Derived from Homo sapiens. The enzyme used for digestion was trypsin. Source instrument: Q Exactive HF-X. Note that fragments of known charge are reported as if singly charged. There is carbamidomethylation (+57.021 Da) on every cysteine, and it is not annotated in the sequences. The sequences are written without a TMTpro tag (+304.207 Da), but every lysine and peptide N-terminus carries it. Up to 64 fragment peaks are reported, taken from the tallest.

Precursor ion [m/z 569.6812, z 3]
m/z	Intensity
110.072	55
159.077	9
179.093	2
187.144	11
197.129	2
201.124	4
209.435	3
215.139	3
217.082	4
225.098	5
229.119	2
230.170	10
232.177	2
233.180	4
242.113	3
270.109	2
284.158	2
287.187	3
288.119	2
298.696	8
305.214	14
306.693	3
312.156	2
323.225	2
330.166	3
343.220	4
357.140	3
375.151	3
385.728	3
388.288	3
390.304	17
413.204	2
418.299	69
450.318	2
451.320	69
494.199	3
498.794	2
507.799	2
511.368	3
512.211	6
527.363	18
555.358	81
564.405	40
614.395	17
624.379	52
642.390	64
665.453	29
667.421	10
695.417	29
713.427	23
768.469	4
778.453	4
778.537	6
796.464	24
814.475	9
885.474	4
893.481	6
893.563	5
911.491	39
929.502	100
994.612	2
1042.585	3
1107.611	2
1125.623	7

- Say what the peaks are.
  110.072 Imm-H, 159.077 SA internal, 187.144 LT-CO internal, 197.129 LT-H2O internal, 201.124 DL-CO internal, 215.139 LT internal, 217.082 TD internal, 225.098 HS internal, 229.119 DL internal, 270.109 ATD-H2O internal, 288.119 ATD internal, 305.214 whole tag, 312.156 TDL-H2O internal, 330.166 TDL internal, 375.151 SATD internal, 390.304 a(1)+, 418.299 b(1)+, 451.320 y(1)+, 527.363 a(2)+, 555.358 b(2)+, 564.405 y(2)+, 614.395 a(3)+, 624.379 b(3)-H2O+, 642.390 b(3)+, 665.453 y(3)+, 695.417 b(4)-H2O+, 713.427 b(4)+, 778.537 y(4)+, 796.464 b(5)-H2O+, 814.475 b(5)+, 893.563 y(5)+, 911.491 b(6)-H2O+, 929.502 b(6)+, 994.612 y(6)+, 1042.585 b(7)+, 1125.623 b(8)-H2O+

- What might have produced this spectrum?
  - IHSATDLTLK: 99%

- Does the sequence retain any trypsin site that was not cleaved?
  None.

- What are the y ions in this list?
  y1, y2, y3, y4, y5 and y6.